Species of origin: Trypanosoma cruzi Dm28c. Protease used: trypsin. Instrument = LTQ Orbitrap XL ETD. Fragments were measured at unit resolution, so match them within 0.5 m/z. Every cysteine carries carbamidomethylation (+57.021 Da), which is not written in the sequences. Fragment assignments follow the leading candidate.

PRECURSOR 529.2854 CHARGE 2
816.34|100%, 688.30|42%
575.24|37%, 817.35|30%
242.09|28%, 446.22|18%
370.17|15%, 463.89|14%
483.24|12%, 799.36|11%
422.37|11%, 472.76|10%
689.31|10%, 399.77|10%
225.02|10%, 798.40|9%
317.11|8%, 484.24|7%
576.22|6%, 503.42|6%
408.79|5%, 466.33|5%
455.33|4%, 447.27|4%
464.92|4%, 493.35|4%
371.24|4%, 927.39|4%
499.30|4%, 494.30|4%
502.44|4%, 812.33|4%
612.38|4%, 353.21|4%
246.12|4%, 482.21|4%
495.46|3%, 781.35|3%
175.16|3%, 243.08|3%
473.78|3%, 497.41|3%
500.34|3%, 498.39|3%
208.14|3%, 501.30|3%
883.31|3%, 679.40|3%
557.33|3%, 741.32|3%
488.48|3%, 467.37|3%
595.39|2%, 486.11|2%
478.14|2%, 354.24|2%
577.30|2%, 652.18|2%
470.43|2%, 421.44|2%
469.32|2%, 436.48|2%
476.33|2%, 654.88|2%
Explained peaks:
175.16  y1
246.12  y2
317.11  y3
446.22  y4
575.24  y5
688.30  y6
816.34  y7
472.76  y8 2+
242.09  b2
370.17  b3
483.24  b4
612.38  b5
741.32  b6
812.33  b7
883.31  b8
798.40  y7-H2O
799.36  y7-NH3
399.77  y7-H2O 2+
927.39  y8-NH3
463.89  y8-H2O 2+
225.02  b2-NH3
353.21  b3-NH3
371.24  b3 isotope
447.27  y4 isotope
576.22  y5 isotope
689.31  y6 isotope
817.35  y7 isotope
Proposed sequence: LQQLEEAAR 99%
Mods: none | Theoretical neutral mass: 1056.5564 Da | Precursor error: -0.1 ppm | Share of listed intensity explained: 76% | Backbone bonds with an ion: 8 of 8 | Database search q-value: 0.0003 | Protein's organism: Trypanosoma cruzi | Neutral mass: 1056.556 Da | Order not shown by the fragments: none